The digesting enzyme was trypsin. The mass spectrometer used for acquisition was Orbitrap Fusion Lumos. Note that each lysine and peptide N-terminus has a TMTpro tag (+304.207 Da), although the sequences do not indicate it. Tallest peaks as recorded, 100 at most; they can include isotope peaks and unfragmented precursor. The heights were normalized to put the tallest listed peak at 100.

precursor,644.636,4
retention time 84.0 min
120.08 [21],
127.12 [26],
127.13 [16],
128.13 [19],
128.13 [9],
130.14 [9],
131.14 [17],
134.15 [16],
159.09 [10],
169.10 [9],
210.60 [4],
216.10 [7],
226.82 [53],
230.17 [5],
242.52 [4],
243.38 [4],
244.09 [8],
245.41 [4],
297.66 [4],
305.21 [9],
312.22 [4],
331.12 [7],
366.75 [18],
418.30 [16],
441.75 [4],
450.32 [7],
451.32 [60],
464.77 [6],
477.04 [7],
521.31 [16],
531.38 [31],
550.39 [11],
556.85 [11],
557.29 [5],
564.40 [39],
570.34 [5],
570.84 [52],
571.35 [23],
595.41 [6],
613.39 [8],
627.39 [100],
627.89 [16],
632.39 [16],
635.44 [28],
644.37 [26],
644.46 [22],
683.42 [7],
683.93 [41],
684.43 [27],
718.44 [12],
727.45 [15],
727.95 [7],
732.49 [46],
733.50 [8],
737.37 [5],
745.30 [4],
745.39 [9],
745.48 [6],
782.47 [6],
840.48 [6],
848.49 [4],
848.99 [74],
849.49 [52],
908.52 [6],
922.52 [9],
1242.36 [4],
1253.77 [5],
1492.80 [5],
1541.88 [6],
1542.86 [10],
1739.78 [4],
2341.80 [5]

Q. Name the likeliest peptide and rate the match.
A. GARPQNLVLLSQDFPALK
Match probability: 0.99

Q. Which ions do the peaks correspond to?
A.
m/z 120.08: imm(F)
m/z 127.12: reporter
m/z 127.13: reporter
m/z 128.13: reporter
m/z 128.13: reporter
m/z 130.14: reporter
m/z 131.14: reporter
m/z 134.15: reporter
m/z 169.10: internal PA
m/z 216.10: internal SQ
m/z 244.09: internal QD
m/z 305.21: whole tag
m/z 331.12: internal SQD
m/z 366.75: y4++
m/z 451.32: y1
m/z 464.77: b6++
m/z 521.31: b7++
m/z 564.40: y2
m/z 570.84: b8++
m/z 571.35: b8++ isotope
m/z 627.39: b9++
m/z 627.89: b9++ isotope
m/z 635.44: y3
m/z 683.93: b10++
m/z 684.43: b10++ isotope
m/z 727.45: b11++
m/z 727.95: b11++ isotope
m/z 732.49: y4
m/z 733.50: y4 isotope
m/z 782.47: b12-H2O++
m/z 840.48: b13-NH3++
m/z 848.99: b13++
m/z 849.49: b13++ isotope
m/z 922.52: b14++
m/z 1253.77: b9

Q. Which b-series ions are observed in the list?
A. b6, b7, b8, b9, b10, b11, b13 and b14.

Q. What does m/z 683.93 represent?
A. The identity of the m/z 683.93 peak is b10++: the first 10 residues (GARPQNLVLL), charge 2+.

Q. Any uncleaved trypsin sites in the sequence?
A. No site was missed.

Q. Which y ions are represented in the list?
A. y1, y2, y3 and y4.